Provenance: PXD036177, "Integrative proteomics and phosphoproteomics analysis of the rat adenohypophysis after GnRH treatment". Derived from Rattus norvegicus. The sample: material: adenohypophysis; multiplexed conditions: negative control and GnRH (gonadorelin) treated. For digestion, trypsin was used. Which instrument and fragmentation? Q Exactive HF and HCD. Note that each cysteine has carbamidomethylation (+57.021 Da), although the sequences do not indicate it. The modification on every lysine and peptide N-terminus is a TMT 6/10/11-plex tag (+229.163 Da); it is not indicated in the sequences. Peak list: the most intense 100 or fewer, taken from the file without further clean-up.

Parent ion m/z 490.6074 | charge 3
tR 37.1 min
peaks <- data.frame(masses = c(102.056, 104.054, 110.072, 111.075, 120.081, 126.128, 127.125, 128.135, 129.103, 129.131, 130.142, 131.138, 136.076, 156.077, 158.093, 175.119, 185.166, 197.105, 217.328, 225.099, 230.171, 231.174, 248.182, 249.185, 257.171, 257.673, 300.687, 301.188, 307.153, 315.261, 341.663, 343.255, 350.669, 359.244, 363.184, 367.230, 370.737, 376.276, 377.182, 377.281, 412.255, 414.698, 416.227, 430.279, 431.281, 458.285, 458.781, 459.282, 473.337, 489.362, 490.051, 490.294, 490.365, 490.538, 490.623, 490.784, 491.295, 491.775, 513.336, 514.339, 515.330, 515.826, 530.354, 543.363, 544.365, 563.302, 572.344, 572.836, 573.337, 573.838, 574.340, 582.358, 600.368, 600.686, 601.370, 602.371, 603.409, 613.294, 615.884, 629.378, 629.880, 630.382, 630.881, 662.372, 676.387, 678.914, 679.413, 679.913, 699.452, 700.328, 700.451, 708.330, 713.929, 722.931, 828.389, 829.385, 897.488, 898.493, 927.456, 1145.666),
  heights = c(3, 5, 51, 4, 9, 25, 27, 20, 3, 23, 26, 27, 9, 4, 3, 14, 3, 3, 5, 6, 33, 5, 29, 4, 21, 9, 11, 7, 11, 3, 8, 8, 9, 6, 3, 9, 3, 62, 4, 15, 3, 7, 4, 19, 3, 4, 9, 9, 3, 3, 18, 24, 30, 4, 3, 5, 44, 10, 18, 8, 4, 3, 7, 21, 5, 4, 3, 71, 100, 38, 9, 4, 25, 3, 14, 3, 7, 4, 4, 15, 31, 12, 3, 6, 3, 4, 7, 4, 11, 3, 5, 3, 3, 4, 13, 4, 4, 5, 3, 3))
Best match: HMN[+0.9840]SAGVLAALR 0.95
Modified residues: deamidation on N3 | Formula: C60[13C]4H109N18[15N]O18S | Calculated monoisotopic mass: 1468.8023 Da | Precursor error: -1.3 ppm | Bonds covered: 9 of 11 | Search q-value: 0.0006 | From protein: 3'(2'),5'-bisphosphate nucleotidase 1 (Bpnt1, Q9Z1N4) | Protein positions: 278-289 | Species: Rattus norvegicus | Observed mass: 1468.800 Da | Order taken from the database: M2-N3, A10-L11
Labelled peaks: 110.072 (imm H); 230.171 (intact tag); 131.138 (reporter); 127.125 (reporter); 130.142 (reporter); 126.128 (reporter); 129.131 (reporter); 543.363 (y5); 128.135 (reporter); 430.279 (y4); 175.119 (y1); 828.389 (b6); 699.452 (y7); 307.153 (b3 2+); 350.669 (b4 2+); 367.230 (b1); 341.663 (b4-H2O 2+); 414.698 (b6 2+); 359.244 (y3); 544.365 (y5 13C); 104.054 (imm M); 700.451 (y7 13C); 231.174 (intact tag 13C); 613.294 (b3); 377.182 (b5-H2O 2+); 111.075 (imm H 13C); 431.281 (y4 13C); 158.093 (y1-NH3); 927.456 (b7); 700.328 (b4)